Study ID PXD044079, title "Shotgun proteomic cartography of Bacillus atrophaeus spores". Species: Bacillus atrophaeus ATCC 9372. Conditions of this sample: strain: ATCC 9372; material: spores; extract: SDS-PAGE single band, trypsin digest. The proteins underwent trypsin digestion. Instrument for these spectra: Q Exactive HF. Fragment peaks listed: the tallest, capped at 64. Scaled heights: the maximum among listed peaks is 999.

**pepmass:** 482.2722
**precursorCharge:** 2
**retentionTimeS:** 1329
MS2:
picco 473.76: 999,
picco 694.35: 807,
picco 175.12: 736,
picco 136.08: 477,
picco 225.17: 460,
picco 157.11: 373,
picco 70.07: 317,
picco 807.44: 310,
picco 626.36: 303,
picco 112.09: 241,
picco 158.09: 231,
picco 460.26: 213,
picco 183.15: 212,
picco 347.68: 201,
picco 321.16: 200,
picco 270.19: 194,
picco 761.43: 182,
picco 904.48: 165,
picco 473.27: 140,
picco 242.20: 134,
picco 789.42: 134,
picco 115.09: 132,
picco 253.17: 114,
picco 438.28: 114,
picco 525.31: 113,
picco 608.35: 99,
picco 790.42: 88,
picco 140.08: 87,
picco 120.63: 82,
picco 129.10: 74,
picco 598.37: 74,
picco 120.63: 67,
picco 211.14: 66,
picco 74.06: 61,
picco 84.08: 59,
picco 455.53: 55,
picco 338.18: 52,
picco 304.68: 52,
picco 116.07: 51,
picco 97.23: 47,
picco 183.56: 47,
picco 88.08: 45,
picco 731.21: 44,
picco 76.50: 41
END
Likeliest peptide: RLPASTYR (prob. 99%)
Modified residues: none
Chemical formula: C42H70N14O12
Calculated mass: 962.5298 Da
Precursor mass error: +0.1 ppm
Bond coverage: 6 of 7
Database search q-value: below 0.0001
Measured neutral mass: 962.530 Da
Order not shown by the fragments: P3-A4
Marked peaks: 175.12 (y(1)) | 338.18 (y(2)) | 694.35 (y(6)) | 347.68 (y(6)++) | 807.44 (y(7)) | 270.19 (b(2)) | 438.28 (b(4)) | 525.31 (b(5)) | 626.36 (b(6)) | 789.42 (b(7)) | 157.11 (y(1)-H2O) | 158.09 (y(1)-NH3) | 321.16 (y(2)-NH3) | 790.42 (y(7)-NH3) | 253.17 (b(2)-NH3) | 608.35 (b(6)-H2O) | 304.68 (b(6)-H2O++) | 242.20 (a(2)) | 761.43 (a(7)) | 473.27 (p-H2O++) | 473.76 (p-NH3++) | 183.15 (int. LP-CO) | 211.14 (int. LP) | 70.07 (Imm-P) | 74.06 (Imm-T) | 112.09 (Imm-R-NH3) | 136.08 (Imm-Y)